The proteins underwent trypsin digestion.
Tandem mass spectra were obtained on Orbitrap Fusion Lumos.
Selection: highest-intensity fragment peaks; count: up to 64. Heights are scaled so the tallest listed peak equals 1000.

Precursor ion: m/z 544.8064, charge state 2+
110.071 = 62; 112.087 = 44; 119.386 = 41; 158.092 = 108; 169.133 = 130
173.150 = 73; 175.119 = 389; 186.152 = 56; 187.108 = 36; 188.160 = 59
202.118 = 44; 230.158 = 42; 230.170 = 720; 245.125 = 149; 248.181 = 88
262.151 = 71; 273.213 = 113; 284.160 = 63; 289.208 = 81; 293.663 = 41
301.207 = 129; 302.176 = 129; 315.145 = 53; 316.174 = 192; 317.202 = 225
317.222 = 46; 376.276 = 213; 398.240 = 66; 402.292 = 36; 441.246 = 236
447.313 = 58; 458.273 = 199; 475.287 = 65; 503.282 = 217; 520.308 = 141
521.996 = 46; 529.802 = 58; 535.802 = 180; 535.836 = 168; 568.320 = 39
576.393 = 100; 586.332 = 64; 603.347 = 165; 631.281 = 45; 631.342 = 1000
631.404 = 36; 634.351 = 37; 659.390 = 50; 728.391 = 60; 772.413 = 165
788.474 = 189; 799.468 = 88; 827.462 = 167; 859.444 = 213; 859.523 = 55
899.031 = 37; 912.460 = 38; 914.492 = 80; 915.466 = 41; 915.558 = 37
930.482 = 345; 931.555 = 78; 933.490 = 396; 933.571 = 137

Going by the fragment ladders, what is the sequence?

Taking the precursor at m/z 544.8064 with its charge of 2+, we get a neutral mass of 1087.598 Da.

y ladder from the C-terminus, baseline water + proton = 19.018:
y1 175.119: +156.101 = R
y2 262.151: +87.032 = S
y4 458.273: +196.122 = tentatively P + V, order unknown
y5 586.332: +128.059 = Q
y6 772.413: +186.081 = W
Spacing between the final y ion and MH+: 316.19 = S with the terminal +229.16

b ladder from the N-terminus, baseline proton = 1.007:
b1 317.202: +316.195 = S with the terminal +229.16
b2 503.282: +186.080 = W
b3 631.342: +128.060 = Q
b4 728.391: +97.049 = P
b5 827.462: +99.071 = V
b6 914.492: +87.030 = S
Taking water and the last b ion from MH+ leaves 156.10 = R

Sequence matched: [TMT6plex]-SWQPVSR (theoretical mass 1087.598 Da).

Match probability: 99%
Labelled peaks: {"112.087": "imm(R-NH3)", "158.092": "y1-NH3", "175.119": "y1", "187.108": "internal VS", "230.170": "intact tag", "245.125": "y2-NH3", "262.151": "y2", "284.160": "internal PVS", "289.208": "a1", "315.145": "internal WQ", "317.202": "b1", "441.246": "y4-NH3", "458.273": "y4", "475.287": "a2", "503.282": "b2", "535.802": "precursor-H2O++", "568.320": "y5-H2O", "586.332": "y5", "603.347": "a3", "631.342": "b3", "728.391": "b4", "772.413": "y6", "799.468": "a5", "827.462": "b5", "914.492": "b6"}